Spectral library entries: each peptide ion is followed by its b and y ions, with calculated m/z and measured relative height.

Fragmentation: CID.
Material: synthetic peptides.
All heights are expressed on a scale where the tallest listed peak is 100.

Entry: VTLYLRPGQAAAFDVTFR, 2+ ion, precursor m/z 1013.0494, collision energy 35
423.235	2 (y3)
477.271	2 (b4)
522.303	61 (y4)
550.317	2 (b10 2+)
590.355	2 (b5)
621.354	1 (b12 2+)
637.330	5 (y5)
718.376	4 (y13 2+)
746.456	20 (b6)
752.401	1 (b14 2+)
774.918	3 (y14 2+)
784.399	2 (y6)
855.436	4 (y7)
856.449	5 (y15 2+)
900.530	4 (b8)
912.991	2 (y16 2+)
926.473	6 (y8)
963.515	3 (y17 2+)
997.510	6 (y9)
1028.589	5 (b9)
1099.626	3 (b10)
1125.569	5 (y10)
1170.663	4 (b11)
1182.590	3 (y11)
1241.700	6 (b12)
1279.643	64 (y12)
1388.769	6 (b13)
1503.795	100 (b14)
1602.864	6 (b15)
1703.911	2 (b16)
1850.980	8 (b17)

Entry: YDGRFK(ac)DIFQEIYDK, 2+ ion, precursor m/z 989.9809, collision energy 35
425.203	9 (y3)
519.256	1 (b8 2+)
538.287	6 (y4)
592.790	2 (b9 2+)
639.289	1 (b5)
656.820	3 (b10 2+)
667.330	6 (y5)
670.840	2 (y10 2+)
721.341	5 (b11 2+)
744.374	1 (y11 2+)
777.883	5 (b12 2+)
795.388	4 (y6)
809.394	5 (b6)
850.936	100 (y13 2+)
859.415	5 (b13 2+)
908.449	2 (y14 2+)
916.928	4 (b14 2+)
924.421	32 (b7)
942.457	9 (y7)
1037.505	11 (b8)
1055.541	17 (y8)
1170.568	5 (y9)
1184.573	10 (b9)
1312.632	8 (b10)
1340.673	1 (y10)
1441.675	17 (b11)
1487.742	2 (y11)
1554.759	18 (b12)
1717.822	6 (b13)
1832.849	7 (b14)

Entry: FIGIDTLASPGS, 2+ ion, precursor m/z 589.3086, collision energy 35
260.124	38 (y3)
261.160	15 (b2)
318.181	4 (b3)
347.156	81 (y4)
418.193	12 (y5)
431.265	73 (b4)
531.277	42 (y6)
546.292	27 (b5)
632.325	8 (y7)
647.340	27 (b6)
747.352	42 (y8)
760.424	19 (b7)
831.461	100 (b8)
860.436	15 (y9)
917.457	15 (y10)
918.493	85 (b9)
1015.546	8 (b10)
1072.567	19 (b11)

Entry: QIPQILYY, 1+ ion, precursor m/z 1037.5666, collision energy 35
339.203	9 (b3)
467.261	3 (b4)
571.313	5 (y4)
580.345	9 (b5)
693.429	23 (b6)
796.424	100 (y6)
856.493	95 (b7)

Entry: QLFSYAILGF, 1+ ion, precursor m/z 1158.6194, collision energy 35
389.218	4 (b3)
449.276	2 (y4)
476.250	1 (b4)
520.313	2 (y5)
639.314	5 (b5)
683.376	3 (y6)
710.351	20 (b6)
770.408	5 (y7)
823.435	60 (b7)
917.477	6 (y8)
936.519	100 (b8)
993.540	77 (b9)

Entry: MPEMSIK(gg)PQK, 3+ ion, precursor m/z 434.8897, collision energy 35
147.113	3 (y1)
186.616	1 (y3 2+)
229.101	1 (b2)
275.171	1 (y2)
307.685	16 (y4 2+)
358.143	12 (b3)
364.227	7 (y5 2+)
372.224	100 (y3)
407.743	4 (y6 2+)
466.222	21 (b7 2+)
473.263	2 (y7 2+)
489.184	3 (b4)
514.749	2 (b8 2+)
537.784	5 (y8 2+)
576.216	11 (b5)
578.778	8 (b9 2+)
586.311	91 (y9 2+)
614.362	12 (y4)
689.300	15 (b6)